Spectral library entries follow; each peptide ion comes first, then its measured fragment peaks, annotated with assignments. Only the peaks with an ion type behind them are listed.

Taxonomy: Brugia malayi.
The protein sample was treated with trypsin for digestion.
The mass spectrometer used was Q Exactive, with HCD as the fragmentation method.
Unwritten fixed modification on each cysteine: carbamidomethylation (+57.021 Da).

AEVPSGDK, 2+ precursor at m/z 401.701
102.055   39% "E immonium"
129.102   35% "y1-H2O"
130.086   21% "y1-NH3"
145.060   4% "int. SG"
147.112   27% "y1"
157.097   19% "int. PS-CO"
167.081   7% "int. PS-H2O"
169.133   4% "int. VP-CO"
173.092   90% "a2"
185.092   11% "int. PS"
197.128   5% "int. VP"
201.086   100% "b2"
224.102   7% "int. PSG-H2O"
242.113   4% "int. PSG"
244.128   4% "y2-H2O"
252.125   11% "y5^2+"
262.139   13% "y2"
272.160   8% "a3"
300.154   7% "b3"
319.160   18% "y3"
357.139   23% "int. PSGD"
388.181   5% "y4-H2O"
406.192   31% "y4"
485.234   9% "y5-H2O"
503.244   98% "y5"
584.302   3% "y6-H2O"
602.313   35% "y6"
731.353   4% "y7"
Certainty: 0.99

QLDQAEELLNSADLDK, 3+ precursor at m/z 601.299
101.071   38% "a1"
102.055   91% "E immonium"
129.102   64% "y1-H2O"
130.086   40% "y1-NH3"
147.113   54% "y1"
214.154   27% "a2"
225.122   24% "b2-NH3"
242.149   22% "b2"
262.139   66% "y2"
339.164   22% "b3-H2O"
340.149   25% "b3-NH3"
357.175   25% "b3"
375.223   21% "y3"
388.145   23% "int. NSAD"
467.223   22% "b4-H2O"
468.207   24% "b4-NH3"
490.250   25% "y4"
539.244   29% "b5-NH3"
561.286   26% "y5"
648.316   39% "y6"
745.335   25% "y7-NH3"
762.359   100% "y7"
796.342   35% "b7-H2O"
814.354   58% "b7"
875.441   41% "y8"
927.435   24% "b8"
Certainty: 0.99

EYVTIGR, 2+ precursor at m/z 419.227
102.055   9% "a1"
112.087   7% "R-NH3 immonium"
136.075   60% "Y immonium"
143.117   3% "int. IG-CO"
158.092   15% "y1-NH3"
171.112   2% "int. IG"
173.128   8% "int. VT-CO"
175.118   29% "y1"
183.112   5% "int. VT-H2O"
187.143   32% "int. TI-CO"
201.122   11% "int. VT"
215.113   17% "y2-NH3"
215.138   9% "int. TI"
223.638   2% "y4^2+"
232.139   46% "y2"
264.167   2% "y5-H2O^2+"
265.117   52% "a2"
273.173   6% "y5^2+"
275.101   6% "b2-H2O"
293.112   9% "b2"
328.196   2% "y3-NH3"
345.223   41% "y3"
374.169   6% "b3-H2O"
428.260   2% "y4-H2O"
446.270   100% "y4"
475.217   8% "b4-H2O"
527.328   6% "y5-H2O"
545.338   53% "y5"
708.405   2% "y6"
Certainty: 0.99

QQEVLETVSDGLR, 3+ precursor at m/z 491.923
101.071   5% "a1"
102.055   20% "E immonium"
175.118   44% "y1"
239.113   16% "b2-H2O"
240.097   32% "b2-NH3"
260.086   7% "int. SDG"
345.223   68% "y3"
368.155   21% "b3-H2O"
369.139   25% "b3-NH3"
460.249   24% "y4"
467.223   20% "b4-H2O"
468.208   6% "b4-NH3"
485.235   7% "b4"
547.282   100% "y5"
580.305   6% "b5-H2O"
646.350   7% "y6"
747.396   9% "y7"
810.395   9% "b7-H2O"
Certainty: 0.99